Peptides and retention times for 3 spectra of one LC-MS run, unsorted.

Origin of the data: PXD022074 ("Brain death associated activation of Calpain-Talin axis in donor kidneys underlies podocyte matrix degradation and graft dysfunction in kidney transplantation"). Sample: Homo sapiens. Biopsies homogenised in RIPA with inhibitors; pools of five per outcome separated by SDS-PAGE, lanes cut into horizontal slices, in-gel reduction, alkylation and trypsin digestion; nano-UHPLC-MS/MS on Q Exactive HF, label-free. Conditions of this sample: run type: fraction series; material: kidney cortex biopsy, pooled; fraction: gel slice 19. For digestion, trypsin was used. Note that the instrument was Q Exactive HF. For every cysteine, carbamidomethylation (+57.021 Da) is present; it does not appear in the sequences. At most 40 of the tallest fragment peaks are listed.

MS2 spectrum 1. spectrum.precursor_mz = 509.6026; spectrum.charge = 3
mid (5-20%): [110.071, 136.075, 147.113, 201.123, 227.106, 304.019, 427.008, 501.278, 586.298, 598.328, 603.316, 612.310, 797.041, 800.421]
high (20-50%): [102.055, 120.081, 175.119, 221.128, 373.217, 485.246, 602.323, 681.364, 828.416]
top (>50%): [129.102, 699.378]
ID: GRGVDLTEPTQPTR
Confidence in the match: 99%
Close rivals: n/a
Interpreted peaks:
  175.119 y1 +R
  373.217 y3 +PT
  501.278 y4 +Q
  602.323 y5 +T
  485.246 b5
  598.328 b6 +L
  699.378 b7 +T
  828.416 b8 +E
  681.364 b7-H2O
  800.421 a8
  102.055 imm. E
Elution time: 30.9 minutes

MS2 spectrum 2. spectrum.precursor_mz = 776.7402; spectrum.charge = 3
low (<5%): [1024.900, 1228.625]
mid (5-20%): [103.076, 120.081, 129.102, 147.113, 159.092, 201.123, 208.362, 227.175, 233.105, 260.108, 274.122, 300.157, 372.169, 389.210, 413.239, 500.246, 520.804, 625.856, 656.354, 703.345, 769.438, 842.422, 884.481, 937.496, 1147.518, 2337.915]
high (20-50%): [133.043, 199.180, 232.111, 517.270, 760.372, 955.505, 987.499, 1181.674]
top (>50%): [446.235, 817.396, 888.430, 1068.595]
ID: LLGEEKVDAILCVAGGWAGGNAK
Confidence in the match: 99%
Close rivals: n/a
Interpreted peaks:
  147.113 y1 +K
  389.210 y4 +GNA
  446.235 y5 +G
  517.270 y6 +A
  703.345 y7 +W
  760.372 y8 +G
  817.396 y9 +G
  888.430 y10 +A
  987.499 y11 +V
  1147.518 y12 +C
  227.175 b2 +LL
  413.239 b4 +GE
  769.438 b7 +EKV
  884.481 b8 +D
  955.505 b9 +A
  1068.595 b10 +I
  1181.674 b11 +L
  129.102 y1-H2O
  201.123 y2-NH3
  500.246 y6-NH3
  937.496 b9-H2O
  199.180 a2
  232.111 CV-CO internal
  260.108 CV internal
  274.122 LC internal
  300.157 LGE internal
  372.169 AGGW internal
  133.043 imm. C(cam)
  159.092 imm. W
Elution time: 65.9 minutes

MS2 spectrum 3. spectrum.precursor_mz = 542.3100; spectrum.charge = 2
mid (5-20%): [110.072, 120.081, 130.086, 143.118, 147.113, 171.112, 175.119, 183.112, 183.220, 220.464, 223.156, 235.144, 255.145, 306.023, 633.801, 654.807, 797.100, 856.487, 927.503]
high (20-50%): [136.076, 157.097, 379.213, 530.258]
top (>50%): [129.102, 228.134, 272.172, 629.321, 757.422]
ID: GVAVKVEEPR
Confidence in the match: 99%
Close rivals: n/a
Interpreted peaks:
  175.119 y1 +R
  272.172 y2 +P
  530.258 y4 +EE
  629.321 y5 +V
  757.422 y6 +K
  379.213 y6^2
  856.487 y7 +V
  157.097 b2 +GV
  228.134 b3 +A
  255.145 y2-NH3
  129.102 a2
  143.118 VA-CO internal
  171.112 VA internal
Elution time: 28.1 minutes